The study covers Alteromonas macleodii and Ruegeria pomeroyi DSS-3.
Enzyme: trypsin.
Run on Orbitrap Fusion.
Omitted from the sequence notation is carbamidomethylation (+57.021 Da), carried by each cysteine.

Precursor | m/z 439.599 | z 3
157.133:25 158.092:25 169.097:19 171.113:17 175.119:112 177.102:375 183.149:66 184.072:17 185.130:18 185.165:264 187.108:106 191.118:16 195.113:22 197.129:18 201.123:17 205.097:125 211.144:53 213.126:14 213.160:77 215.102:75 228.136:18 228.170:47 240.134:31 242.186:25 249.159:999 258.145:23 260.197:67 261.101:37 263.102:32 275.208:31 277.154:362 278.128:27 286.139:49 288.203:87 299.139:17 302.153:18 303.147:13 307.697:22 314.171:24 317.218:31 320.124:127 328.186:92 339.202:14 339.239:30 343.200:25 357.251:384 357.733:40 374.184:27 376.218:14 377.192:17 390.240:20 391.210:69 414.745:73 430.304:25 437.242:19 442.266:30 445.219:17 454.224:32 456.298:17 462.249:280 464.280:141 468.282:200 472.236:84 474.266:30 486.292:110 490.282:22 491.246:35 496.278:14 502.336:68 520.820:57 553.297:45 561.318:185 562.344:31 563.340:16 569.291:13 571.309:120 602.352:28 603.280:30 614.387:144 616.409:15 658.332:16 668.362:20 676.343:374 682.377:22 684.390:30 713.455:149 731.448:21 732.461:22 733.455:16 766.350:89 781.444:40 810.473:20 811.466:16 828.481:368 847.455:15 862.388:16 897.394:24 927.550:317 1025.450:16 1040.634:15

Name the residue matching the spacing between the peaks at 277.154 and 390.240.
Subtraction gives 113.086, which matches the residue mass of leucine or isoleucine (L/I) (113.084).

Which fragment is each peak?
- 183.149: int. PL-CO
- 185.165: int. IV-CO
- 187.108: int. VD-CO
- 211.144: int. PL
- 213.160: int. IV
- 215.102: int. VD
- 228.170: int. VK
- 240.134: int. KE-H2O
- 242.186: y2-H2O
- 249.159: a2
- 258.145: int. KE
- 260.197: y2
- 277.154: b2
- 307.697: y5^2
- 314.171: int. VDV
- 328.186: int. IVD
- 339.239: y3-H2O
- 343.200: int. DVK
- 357.251: y3
- 390.240: b3
- 414.745: y7^2
- 442.266: int. VDVK
- 464.280: y8^2
- 468.282: y4-H2O
- 486.292: y4
- 491.246: int. YIVD
- 520.820: y9^2
- 602.352: y10^2
- 614.387: y5
- 713.455: y6
- 810.473: y7-H2O
- 828.481: y7
- 927.550: y8
- 1040.634: y9

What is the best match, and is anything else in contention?
IYIVDVKEPLK
Estimated confidence: 0.99

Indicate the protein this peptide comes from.
Methanethiol oxidase (SPO1643, Q5LSX1, Ruegeria pomeroyi), residues 104 to 114.